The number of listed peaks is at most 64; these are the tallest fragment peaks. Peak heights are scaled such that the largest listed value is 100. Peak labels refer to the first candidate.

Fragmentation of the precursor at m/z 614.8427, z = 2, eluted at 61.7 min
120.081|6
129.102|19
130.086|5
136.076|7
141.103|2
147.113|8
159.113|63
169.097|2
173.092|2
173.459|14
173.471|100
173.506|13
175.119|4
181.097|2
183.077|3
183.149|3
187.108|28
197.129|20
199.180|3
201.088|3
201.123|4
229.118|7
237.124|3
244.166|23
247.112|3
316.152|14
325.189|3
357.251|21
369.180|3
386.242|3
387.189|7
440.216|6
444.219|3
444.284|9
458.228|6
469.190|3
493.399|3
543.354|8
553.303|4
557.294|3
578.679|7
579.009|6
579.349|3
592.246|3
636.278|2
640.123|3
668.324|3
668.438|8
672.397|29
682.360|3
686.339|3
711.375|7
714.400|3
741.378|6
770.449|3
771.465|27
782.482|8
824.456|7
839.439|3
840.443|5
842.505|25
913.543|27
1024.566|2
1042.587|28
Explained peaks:
- a2, 159.113
- y6, 672.397
- y10, 1042.587
- b2, 187.108
- y9, 913.543
- y7, 771.465
- y8, 842.505
- y2, 244.166
- y3, 357.251
- y1-H2O, 129.102
- b3, 316.152
- y4, 444.284
- y1, 147.113
- y5, 543.354
- internal-VE, 229.118
- b4, 387.189
- b5-H2O, 440.216
- b5, 458.228
- y1-NH3, 130.086
- internal-SL, 201.123
- b7-H2O, 668.324
- b4-H2O, 369.180
- internal-EA-H2O, 183.077
- b7, 686.339
- b6, 557.294
- internal-EA, 201.088
- internal-EA-CO, 173.092
- y10-H2O, 1024.566
- b2-H2O, 169.097
Sequence: SVEAAVEVSLPK - secure, 99%
Mods: none; Molecular formula: C54H93N13O19; Theoretical neutral mass: 1227.6711 Da; Mass error: -0.2 ppm; Share of listed intensity explained: 59%; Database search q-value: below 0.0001; Observed mass: 1227.671 Da

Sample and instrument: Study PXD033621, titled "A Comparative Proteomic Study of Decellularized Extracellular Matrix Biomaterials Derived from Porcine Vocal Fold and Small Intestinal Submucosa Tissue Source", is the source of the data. The specimen is from Sus scrofa. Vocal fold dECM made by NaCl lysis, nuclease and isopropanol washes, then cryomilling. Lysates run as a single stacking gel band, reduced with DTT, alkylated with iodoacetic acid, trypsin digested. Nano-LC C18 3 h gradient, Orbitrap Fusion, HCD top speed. Conditions of this sample: material: vocal fold; treatment: native (not decellularized). enzyme=trypsin. The peptides were measured on Orbitrap Fusion.